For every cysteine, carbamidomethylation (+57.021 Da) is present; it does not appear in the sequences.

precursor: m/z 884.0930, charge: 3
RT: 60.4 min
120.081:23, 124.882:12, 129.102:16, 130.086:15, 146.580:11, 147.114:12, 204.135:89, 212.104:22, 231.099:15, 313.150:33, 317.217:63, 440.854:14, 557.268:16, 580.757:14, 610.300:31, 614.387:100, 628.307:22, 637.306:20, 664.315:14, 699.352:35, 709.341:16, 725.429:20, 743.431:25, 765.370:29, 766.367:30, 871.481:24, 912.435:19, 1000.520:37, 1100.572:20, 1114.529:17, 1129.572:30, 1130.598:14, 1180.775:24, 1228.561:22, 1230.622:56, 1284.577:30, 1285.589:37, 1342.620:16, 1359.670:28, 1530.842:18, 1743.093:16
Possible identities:
* PNTPFAATSSM(ox)GLETEEQEPSIIGK (confident, 99%)
Molecular formula: C113H180N28O43S | Error: +3.5 ppm | Explained intensity: 66% | Bonds covered: 15 of 24 | Protein: Protein-glutamine gamma-glutamyltransferase E (TGM3, Q08188) | Species: Homo sapiens | Precursor neutral mass: 2649.257 Da | Order not fixed by the main ion series: P1-N2, P4-F5, T8-L13, P20-I22
Fragment ions: 120.081 imm F; 129.102 y1-H2O; 130.086 y1-NH3; 147.114 y1; 204.135 y2; 212.104 b2; 231.099 int ET; 313.150 b3; 317.217 y3; 557.268 b5; 610.300 b6-H2O; 614.387 y6; 628.307 b6; 699.352 b7; 725.429 y7-H2O; 743.431 y7; 871.481 y8; 1000.520 y9; 1129.572 y10; 1230.622 y11; 1342.620 y12-NH3; 1359.670 y12

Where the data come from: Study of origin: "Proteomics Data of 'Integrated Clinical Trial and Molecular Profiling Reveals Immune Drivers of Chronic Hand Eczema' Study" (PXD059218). Organism: Homo sapiens. Sample conditions: material: skin. Protease for the digest: trypsin. Tandem mass spectra were obtained on Orbitrap Exploris 480 by means of HCD fragmentation.